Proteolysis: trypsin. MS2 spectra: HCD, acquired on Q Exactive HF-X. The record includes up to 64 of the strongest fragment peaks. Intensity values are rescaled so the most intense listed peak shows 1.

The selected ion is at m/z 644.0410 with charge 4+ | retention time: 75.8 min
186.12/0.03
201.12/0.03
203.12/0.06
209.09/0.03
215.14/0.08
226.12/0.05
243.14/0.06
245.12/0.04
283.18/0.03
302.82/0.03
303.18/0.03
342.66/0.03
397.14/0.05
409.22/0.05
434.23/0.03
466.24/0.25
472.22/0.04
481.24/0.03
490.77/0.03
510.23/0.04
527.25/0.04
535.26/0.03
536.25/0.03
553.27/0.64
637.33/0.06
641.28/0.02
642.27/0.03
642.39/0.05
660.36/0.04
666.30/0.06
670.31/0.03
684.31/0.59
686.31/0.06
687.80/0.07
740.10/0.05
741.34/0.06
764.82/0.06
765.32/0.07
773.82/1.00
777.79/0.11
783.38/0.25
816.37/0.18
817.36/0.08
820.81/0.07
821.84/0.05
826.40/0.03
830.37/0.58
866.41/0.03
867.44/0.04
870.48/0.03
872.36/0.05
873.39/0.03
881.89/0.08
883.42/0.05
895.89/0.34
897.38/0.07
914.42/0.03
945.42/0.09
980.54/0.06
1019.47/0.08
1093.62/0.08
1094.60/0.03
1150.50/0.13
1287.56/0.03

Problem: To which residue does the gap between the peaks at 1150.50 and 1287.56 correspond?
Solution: The gap comes to 137.06. The residue that fits is histidine (H), residue mass 137.06.

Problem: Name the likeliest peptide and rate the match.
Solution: RDEAPTAMFMHSGDIMVMSGFSR
ID confidence: 0.99

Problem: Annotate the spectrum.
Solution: 409.22 [y3], 466.24 [y4], 553.27 [y5], 684.31 [y6], 342.66 [y6++], 783.38 [y7], 914.42 [y8], 472.22 [b4], 670.31 [b6], 741.34 [b7], 1019.47 [b9], 510.23 [b9++], 1150.50 [b10], 1287.56 [b11], 687.80 [b12++], 773.82 [b14++], 830.37 [b15++], 895.89 [b16++], 945.42 [b17++], 245.12 [y2-NH3], 535.26 [y5-H2O], 536.25 [y5-NH3], 666.30 [y6-H2O], 764.82 [b14-H2O++], 765.32 [b14-NH3++], 397.14 [int(HSGD)]

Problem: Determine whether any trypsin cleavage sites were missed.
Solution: 1, after R1.

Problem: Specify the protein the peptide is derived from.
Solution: Nucleic acid dioxygenase ALKBH1 (Alkbh1, P0CB42), residues 261 to 283.